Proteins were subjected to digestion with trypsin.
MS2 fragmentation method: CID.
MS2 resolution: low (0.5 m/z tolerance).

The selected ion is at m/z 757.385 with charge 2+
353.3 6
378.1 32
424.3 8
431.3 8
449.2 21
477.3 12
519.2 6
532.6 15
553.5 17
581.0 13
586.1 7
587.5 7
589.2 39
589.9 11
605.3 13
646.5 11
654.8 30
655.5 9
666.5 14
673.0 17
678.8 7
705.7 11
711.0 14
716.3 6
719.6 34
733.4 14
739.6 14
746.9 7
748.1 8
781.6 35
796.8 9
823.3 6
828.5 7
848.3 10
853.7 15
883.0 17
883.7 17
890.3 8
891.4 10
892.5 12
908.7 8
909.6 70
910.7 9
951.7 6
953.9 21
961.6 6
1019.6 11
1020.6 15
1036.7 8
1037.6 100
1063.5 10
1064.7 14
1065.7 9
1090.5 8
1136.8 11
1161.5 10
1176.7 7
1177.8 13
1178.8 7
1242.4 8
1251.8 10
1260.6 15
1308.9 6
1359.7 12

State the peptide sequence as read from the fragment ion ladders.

A precursor at m/z 757.385 with charge 2+ means a neutral mass of 1512.755 Da.

Reading from the C-terminal end, the y series starts at water plus a proton (19.018):
y ion 353.3: +334.3 = a gap, not read here
y ion 424.3: +71.0 = A
y ion 553.5: +129.2 = E
y ion 666.5: +113.0 = L/I
y ion 781.6: +115.1 = D
y ion 909.6: +128.0 = K/Q
y ion 1037.6: +128.0 = K/Q
y ion 1136.8: +99.2 = V
y ion 1251.8: +115.0 = D
From the final y ion to the whole peptide (MH+): 262.0 = possibly D + F, or D + M(+15.99), or M + M, or V + Y (order not shown)

b series, reading in from the N-terminus, initial value a proton (1.007):
b ion 378.1: +377.1 = a gap, not read here
b ion 477.3: +99.2 = V
b ion 605.3: +128.0 = K/Q
b ion 733.4: +128.1 = K/Q
b ion 848.3: +114.9 = D
b ion 961.6: +113.3 = L/I
b ion 1090.5: +128.9 = E
b ion 1161.5: +71.0 = A
b ion 1260.6: +99.1 = V
b ion 1359.7: +99.1 = V
The whole peptide (MH+ - H2O) lies 136.1 above the last b ion, matching a gap, not read here

Putting the steps together: <gap 262.0>DV(K/Q)(K/Q)DLEAVV<gap 136.1>. This is not a full sequence. Read L as L or I.

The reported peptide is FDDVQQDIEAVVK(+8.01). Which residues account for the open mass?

FD accounts for the 262.0 gap (calc. 262.095).
K(+8.01) accounts for the 136.1 gap (calc. 136.109).
The whole peptide comes to 1512.755 Da, against 1512.755 measured.

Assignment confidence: 0.99
Interpreted peaks:
353.3,y3
378.1,b3
424.3,y4
477.3,b4
519.2,y9++
553.5,y5
605.3,b5
666.5,y6
716.3,b6-NH3
733.4,b6
781.6,y7
848.3,b7
892.5,y8-NH3
909.6,y8
910.7,y8 M+1
961.6,b8
1019.6,y9-H2O
1020.6,y9-NH3
1037.6,y9
1090.5,b9
1136.8,y10
1161.5,b10
1251.8,y11
1260.6,b11
1359.7,b12